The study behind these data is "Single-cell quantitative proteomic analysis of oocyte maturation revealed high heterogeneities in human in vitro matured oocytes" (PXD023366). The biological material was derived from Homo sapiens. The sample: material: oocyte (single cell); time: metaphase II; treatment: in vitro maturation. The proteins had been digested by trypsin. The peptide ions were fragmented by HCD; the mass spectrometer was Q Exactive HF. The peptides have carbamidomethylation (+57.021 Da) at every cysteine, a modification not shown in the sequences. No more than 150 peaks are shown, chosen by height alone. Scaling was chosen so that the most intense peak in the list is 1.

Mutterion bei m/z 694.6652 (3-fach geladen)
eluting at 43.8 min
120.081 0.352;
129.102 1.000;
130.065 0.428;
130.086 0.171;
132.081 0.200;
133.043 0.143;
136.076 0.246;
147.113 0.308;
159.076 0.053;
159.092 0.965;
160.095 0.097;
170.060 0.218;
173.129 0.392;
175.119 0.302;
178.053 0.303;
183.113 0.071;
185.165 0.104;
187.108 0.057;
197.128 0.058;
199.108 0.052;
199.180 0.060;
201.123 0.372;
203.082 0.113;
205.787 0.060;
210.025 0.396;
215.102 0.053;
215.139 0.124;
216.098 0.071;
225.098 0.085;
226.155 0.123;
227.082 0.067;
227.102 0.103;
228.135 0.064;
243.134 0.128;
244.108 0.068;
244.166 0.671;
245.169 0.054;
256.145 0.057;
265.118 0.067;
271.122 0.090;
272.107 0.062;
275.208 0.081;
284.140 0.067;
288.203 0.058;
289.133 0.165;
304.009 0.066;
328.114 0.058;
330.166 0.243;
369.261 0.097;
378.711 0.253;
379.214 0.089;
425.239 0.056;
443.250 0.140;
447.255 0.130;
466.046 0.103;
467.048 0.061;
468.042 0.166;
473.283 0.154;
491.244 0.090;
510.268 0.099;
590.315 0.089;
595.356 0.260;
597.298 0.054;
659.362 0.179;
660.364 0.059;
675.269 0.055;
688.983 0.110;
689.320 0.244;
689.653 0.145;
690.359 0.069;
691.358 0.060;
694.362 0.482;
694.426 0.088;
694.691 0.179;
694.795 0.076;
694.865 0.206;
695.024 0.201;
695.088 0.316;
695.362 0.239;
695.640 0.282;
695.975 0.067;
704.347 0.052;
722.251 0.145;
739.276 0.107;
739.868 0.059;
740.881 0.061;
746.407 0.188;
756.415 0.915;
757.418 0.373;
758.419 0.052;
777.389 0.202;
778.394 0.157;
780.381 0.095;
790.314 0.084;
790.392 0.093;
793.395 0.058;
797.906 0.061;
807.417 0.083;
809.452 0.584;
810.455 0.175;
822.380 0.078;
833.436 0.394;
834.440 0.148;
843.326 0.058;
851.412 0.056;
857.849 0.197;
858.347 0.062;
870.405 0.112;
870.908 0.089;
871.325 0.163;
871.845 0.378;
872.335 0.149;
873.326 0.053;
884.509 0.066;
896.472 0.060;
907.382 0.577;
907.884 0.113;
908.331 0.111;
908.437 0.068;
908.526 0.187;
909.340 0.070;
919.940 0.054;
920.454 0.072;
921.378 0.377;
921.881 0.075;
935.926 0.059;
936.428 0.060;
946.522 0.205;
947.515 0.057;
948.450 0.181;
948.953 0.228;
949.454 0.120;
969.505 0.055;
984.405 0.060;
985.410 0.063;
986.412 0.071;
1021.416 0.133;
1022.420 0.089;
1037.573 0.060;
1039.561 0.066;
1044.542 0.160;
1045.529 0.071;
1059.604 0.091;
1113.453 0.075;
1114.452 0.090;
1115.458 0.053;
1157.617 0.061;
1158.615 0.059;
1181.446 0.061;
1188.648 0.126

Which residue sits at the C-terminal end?
It is arginine (R).

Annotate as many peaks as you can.
175.12,y(1)+
473.28,y(4)+
659.36,y(5)+
756.42,y(6)+
378.71,y(6)++
884.51,y(7)+
1044.54,y(8)+
1157.62,y(9)+
740.88,y(11)++
797.91,y(12)++
919.94,y(14)++
948.45,y(15)++
244.11,b(2)+
739.28,b(6)+
722.25,b(6)-NH3+
908.33,b(7)-NH3+
1021.42,b(8)-NH3+
1181.45,b(9)-NH3+
688.98,precursor-NH3+++
133.04,immonium C(cam)
159.09,immonium W
160.10,immonium W M+1
379.21,y(6)++ M+1
660.36,y(5)+ M+1
689.32,precursor-NH3+++ M+1
689.65,precursor-NH3+++ M+2
757.42,y(6)+ M+1
758.42,y(6)+ M+2
909.34,b(7)-NH3+ M+1
948.95,y(15)++ M+1
949.45,y(15)++ M+2
1022.42,b(8)-NH3+ M+1
1158.62,y(9)+ M+1

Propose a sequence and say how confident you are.
1. WGEDNHWICKPWNLAR (99%)

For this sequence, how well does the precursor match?
m/z (calc) = 694.6636; error = +2.3 ppm.

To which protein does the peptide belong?
Tubulin--tyrosine ligase-like protein 12 (TTLL12, Q14166), residues 410 to 425.